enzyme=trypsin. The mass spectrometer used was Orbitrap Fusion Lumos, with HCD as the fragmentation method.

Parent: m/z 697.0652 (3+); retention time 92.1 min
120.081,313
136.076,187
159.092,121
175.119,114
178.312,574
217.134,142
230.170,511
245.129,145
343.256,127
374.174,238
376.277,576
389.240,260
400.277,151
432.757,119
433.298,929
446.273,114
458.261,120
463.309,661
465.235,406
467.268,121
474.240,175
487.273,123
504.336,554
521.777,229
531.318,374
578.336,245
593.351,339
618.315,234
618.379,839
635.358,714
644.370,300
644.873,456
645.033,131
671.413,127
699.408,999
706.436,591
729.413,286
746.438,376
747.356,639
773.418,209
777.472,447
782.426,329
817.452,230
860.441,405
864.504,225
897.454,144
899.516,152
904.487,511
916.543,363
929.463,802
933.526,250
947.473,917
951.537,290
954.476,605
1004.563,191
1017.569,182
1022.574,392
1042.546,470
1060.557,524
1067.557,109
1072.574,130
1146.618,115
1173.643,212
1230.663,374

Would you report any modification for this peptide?
Yes. Modification entry: a TMT 6/10/11-plex tag on the N-terminus and a TMT 6/10/11-plex tag on K15.

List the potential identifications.
#1 (tmt)-QEMELSLIGLQNAGK(tmt) (0.99)

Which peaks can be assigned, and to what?
230.170 [cleaved tag] | 374.174 [internal-MEL] | 376.277 [y1] | 433.298 [y2] | 487.273 [b2] | 504.336 [y3] | 618.315 [b3] | 618.379 [y4] | 729.413 [y5-NH3] | 746.438 [y5] | 747.356 [b4] | 860.441 [b5] | 899.516 [y7-NH3] | 916.543 [y7] | 929.463 [b6-H2O] | 947.473 [b6] | 1042.546 [b7-H2O] | 1060.557 [b7] | 1173.643 [b8] | 1230.663 [b9]
Further peaks fit a co-eluting peptide: (tmt)-VAMPAPFEISSGQVTIGR [z=3] - 175.119 [y1] | 400.277 [b2] | 446.273 [y4] | 531.318 [b3] | 699.408 [b5] | 817.452 [y8] | 904.487 [y9] | 1017.569 [y10] | 1072.574 [b8] | 1146.618 [y11]